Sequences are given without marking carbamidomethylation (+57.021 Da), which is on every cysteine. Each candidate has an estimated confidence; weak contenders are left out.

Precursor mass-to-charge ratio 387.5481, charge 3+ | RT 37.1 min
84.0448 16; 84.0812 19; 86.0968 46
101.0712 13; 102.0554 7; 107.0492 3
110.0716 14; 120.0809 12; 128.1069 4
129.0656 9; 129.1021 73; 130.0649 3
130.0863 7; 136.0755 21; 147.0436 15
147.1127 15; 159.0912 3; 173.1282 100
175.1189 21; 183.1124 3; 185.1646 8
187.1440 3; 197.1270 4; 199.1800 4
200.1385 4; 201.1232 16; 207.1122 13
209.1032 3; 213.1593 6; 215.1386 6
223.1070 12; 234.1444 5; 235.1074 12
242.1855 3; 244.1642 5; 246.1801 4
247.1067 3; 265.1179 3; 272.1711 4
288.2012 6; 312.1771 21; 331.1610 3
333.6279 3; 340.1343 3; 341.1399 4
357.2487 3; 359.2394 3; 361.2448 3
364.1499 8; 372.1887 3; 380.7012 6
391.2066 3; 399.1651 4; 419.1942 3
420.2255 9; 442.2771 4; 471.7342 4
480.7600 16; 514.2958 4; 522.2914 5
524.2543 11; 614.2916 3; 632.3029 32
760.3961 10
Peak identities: 147.1127: y1, 234.1444: y2, 420.2255: y3, 632.3029: y5, 760.3961: y6, 380.7012: y6^2, 480.7600: y8^2, 201.1232: b2, 129.1021: y1-H2O, 130.0863: y1-NH3, 614.2916: y5-H2O, 372.1887: y6-NH3^2, 183.1124: b2-H2O, 173.1282: a2, 399.1651: internal PDW, 84.0812: imm. K-NH3, 86.0968: imm. L/I, 159.0912: imm. W
Proposed sequence: TVSLKPDWSK, confident, 99%
Modified residues: none
Monoisotopic mass: 1159.6237 Da
Bonds covered: 6 of 9
Protein match: Stress-induced-phosphoprotein 1 (100119701, A0A7M7G5E0)
Organism: Nasonia vitripennis
Neutral mass: 1159.622 Da
Order taken from the database: T1-V2, S3-L4, P6-D7

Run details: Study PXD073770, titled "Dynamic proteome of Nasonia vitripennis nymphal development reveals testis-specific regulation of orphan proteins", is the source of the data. Sampled organism(s): Nasonia vitripennis. Proteolysis was carried out with trypsin. Spectrometer: Q Exactive HF.